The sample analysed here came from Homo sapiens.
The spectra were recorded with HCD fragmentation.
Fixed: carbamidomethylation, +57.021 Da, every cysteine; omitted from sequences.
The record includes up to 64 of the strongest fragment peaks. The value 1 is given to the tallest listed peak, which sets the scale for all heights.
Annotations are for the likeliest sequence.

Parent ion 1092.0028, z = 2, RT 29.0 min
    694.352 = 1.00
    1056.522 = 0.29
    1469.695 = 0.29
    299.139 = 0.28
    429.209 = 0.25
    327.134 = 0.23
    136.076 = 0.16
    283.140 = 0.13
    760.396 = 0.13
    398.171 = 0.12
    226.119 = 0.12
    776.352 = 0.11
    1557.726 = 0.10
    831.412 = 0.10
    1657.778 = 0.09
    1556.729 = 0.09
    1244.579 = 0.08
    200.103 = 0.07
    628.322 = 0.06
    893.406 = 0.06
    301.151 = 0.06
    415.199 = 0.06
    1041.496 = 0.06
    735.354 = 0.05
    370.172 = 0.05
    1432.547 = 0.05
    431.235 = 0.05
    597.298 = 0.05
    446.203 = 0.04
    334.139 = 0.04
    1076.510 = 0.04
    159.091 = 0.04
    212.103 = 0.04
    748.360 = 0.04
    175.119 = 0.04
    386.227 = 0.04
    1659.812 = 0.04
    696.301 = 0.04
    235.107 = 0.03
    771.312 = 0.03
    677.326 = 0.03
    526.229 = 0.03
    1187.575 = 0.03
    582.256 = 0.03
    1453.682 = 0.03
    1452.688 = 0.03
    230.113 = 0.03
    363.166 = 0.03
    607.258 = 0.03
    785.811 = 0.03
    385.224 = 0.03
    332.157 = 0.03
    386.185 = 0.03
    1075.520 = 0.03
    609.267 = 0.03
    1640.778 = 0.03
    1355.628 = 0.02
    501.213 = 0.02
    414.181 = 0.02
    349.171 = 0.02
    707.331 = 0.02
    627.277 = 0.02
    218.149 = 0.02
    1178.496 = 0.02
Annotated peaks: y(7) at 694.352 | y(10) at 1056.522 | y(14) at 1469.695 | a(2) at 299.139 | y(4) at 429.209 | b(2) at 327.134 | imm(Y) at 136.076 | int(PQG) at 283.140 | b(3) at 398.171 | int(PQ) at 226.119 | y(15) isotope at 1557.726 | y(8) at 831.412 | y(16) at 1657.778 | y(15) at 1556.729 | y(12) at 1244.579 | int(AQ) at 200.103 | int(PQHPPA) at 628.322 | int(AQT) at 301.151 | y(14)(2+) at 735.354 | a(3) at 370.172 | y(6) at 597.298 | int(QT-H2O) at 212.103 | b(6)-H2O at 696.301 | int(YA) at 235.107 | y(7)-NH3 at 677.326 | b(4) at 526.229 | int(QT) at 230.113 | int(YAQ) at 363.166 | y(3) at 332.157 | b(5)-H2O at 609.267 | y(13)-NH3 at 1355.628 | int(PQGM) at 414.181 | b(5) at 627.277
Top hit: YYAQTSPQGMPQHPPAPQGQ
Confidence: confident, 99%
Elemental formula: C96H139N27O30S; Calculated mass: 2181.9902 Da; Matched intensity: 76%; Protein: Far upstream element-binding protein 1 (FUBP1, Q96AE4); Taxon: Homo sapiens; Neutral mass: 2181.991 Da